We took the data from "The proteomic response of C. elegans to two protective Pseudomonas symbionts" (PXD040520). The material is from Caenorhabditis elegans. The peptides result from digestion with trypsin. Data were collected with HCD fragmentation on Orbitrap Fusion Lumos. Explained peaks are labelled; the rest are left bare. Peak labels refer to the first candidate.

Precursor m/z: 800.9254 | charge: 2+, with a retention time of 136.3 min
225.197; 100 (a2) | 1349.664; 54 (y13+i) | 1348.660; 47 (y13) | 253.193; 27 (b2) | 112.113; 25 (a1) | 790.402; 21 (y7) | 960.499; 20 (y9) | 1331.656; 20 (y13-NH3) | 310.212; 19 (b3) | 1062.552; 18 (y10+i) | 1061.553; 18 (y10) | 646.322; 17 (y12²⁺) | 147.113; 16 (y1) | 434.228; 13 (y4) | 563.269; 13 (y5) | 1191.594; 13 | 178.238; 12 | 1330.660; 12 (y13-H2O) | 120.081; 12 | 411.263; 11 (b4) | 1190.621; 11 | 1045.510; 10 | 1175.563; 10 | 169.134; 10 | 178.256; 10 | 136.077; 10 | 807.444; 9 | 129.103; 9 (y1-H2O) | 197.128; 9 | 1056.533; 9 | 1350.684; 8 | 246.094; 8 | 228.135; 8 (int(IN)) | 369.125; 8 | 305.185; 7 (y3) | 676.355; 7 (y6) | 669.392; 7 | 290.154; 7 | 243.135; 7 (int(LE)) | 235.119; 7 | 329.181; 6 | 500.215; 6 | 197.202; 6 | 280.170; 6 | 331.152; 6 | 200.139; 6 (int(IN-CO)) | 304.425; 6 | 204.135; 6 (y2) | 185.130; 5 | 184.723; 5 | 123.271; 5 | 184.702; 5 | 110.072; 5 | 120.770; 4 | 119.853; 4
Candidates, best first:
* (+26.02)-ILGTETGINLEETGK (likely)
Observed mass: 1599.836 Da